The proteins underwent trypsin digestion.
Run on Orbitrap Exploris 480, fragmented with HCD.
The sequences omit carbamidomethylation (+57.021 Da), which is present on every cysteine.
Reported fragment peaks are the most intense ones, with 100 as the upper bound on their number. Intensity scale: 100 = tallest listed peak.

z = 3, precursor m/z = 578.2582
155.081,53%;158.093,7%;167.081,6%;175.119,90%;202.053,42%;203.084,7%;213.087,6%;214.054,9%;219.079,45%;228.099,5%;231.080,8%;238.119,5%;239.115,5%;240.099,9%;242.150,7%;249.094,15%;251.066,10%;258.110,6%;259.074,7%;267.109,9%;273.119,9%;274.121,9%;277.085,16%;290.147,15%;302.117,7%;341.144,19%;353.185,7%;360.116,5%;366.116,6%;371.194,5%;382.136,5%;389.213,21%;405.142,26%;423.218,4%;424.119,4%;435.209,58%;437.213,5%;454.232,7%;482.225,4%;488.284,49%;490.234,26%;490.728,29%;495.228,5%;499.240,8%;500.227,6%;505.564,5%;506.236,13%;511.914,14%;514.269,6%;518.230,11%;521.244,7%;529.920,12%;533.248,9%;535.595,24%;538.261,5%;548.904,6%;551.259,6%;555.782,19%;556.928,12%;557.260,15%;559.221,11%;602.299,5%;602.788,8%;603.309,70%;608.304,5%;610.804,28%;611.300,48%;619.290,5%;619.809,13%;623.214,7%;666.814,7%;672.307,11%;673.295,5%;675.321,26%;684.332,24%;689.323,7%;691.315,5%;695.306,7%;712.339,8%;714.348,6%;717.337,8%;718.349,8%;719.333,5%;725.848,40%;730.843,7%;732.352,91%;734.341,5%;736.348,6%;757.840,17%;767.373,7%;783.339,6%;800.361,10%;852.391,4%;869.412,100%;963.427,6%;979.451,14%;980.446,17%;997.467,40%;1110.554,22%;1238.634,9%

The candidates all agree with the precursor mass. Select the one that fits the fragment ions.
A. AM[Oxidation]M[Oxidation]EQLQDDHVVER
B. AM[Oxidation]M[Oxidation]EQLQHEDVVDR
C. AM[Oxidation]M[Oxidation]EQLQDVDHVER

AM[Oxidation]M[Oxidation]EQLQHEDVVDR, choice B. Per candidate, the matched b and y ions number 14 for A, 18 for B and 14 for C.

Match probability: 0.99
Interpreted peaks: b2-CH4SO+ at 155.081, y1-NH3+ at 158.093, y1+ at 175.119, b2+ at 219.079, internal-HE-CO at 239.115, internal-EQ-H2O at 240.099, internal-QL at 242.150, internal-EQ at 258.110, internal-M[Oxidation]E-H2O at 259.074, internal-HE at 267.109, y2-NH3+ at 273.119, internal-M[Oxidation]E at 277.085, y2+ at 290.147, b3-CH4SO+ at 302.117, internal-EQL-H2O at 353.185, b3+ at 366.116, internal-EQL at 371.194, internal-HED at 382.136, y3+ at 389.213, internal-M[Oxidation]EQ at 405.142, internal-M[Oxidation]M[Oxidation]E at 424.119, y7++ at 435.209, y4+ at 488.284, y8-H2O++ at 490.234, y8-NH3++ at 490.728, y8++ at 499.240, internal-M[Oxidation]EQL at 518.230, y9++ at 555.782, prec-CH4SO+++ at 556.928, prec-CH4SO+++ isotope at 557.260, b5-CH4SO+ at 559.221, y5+ at 603.309, y10-H2O++ at 610.804, y10-NH3++ at 611.300, y10++ at 619.809, b5+ at 623.214, b6-CH4SO+ at 672.307, y11-H2O++ at 675.321, y11++ at 684.332, y6-H2O+ at 714.348, y12-CH4SO++ at 725.848, y6+ at 732.352, y12++ at 757.840, b7-CH4SO+ at 800.361, y7-NH3+ at 852.391, y7+ at 869.412, y8-H2O+ at 979.451, y8-NH3+ at 980.446, y8+ at 997.467, y9+ at 1110.554